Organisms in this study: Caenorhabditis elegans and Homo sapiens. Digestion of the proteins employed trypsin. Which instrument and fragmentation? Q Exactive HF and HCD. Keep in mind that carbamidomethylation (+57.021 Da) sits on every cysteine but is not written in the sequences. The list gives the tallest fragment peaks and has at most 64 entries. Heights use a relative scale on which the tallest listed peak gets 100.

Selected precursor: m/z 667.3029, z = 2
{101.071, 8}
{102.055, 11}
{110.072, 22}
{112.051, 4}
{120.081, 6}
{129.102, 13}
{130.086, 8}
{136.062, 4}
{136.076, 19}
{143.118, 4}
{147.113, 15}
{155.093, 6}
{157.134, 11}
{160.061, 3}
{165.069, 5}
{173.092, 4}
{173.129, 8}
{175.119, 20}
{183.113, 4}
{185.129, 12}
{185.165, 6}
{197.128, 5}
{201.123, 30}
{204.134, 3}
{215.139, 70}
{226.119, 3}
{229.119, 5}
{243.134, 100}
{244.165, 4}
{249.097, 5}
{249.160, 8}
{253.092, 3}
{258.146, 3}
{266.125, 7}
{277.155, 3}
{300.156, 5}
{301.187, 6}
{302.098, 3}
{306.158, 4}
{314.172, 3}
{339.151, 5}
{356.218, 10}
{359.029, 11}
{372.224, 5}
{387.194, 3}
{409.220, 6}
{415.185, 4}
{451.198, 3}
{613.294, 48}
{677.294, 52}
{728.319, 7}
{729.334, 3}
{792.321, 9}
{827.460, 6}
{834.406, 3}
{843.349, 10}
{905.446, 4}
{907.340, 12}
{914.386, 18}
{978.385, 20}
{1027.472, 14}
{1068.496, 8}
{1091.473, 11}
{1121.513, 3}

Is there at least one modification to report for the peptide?
Yes, it is modified: oxidation on M9.

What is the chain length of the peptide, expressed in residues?
The peptide has 11 residues.

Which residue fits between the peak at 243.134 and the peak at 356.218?
The gap comes to 113.084. The residue that fits is leucine or isoleucine (L/I), residue mass 113.084.

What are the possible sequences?
IEIADDPEM(ox)ER
How sure: 99%

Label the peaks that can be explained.
102.055 Imm-E, 157.134 internal IA-28, 175.119 y1, 185.129 internal IA, 215.139 a2, 243.134 b2, 300.156 internal IAD, 302.098 internal ADD, 314.172 internal EIA, 339.151 y5^2, 356.218 b3, 415.185 internal IADD, 451.198 y3, 613.294 y5-64, 677.294 y5, 728.319 y6-64, 792.321 y6, 843.349 y7-64, 907.340 y7, 914.386 y8-64, 978.385 y8, 1027.472 y9-64, 1091.473 y9

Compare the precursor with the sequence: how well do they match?
We calculate m/z 667.3006, so the error is +3.4 ppm.

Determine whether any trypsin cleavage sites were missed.
It has none.

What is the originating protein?
LIM and SH3 domain protein F42H10.3 (F42H10.3, P34416, Caenorhabditis elegans), residues 100 to 110 (other genes whose proteins hold it: 1).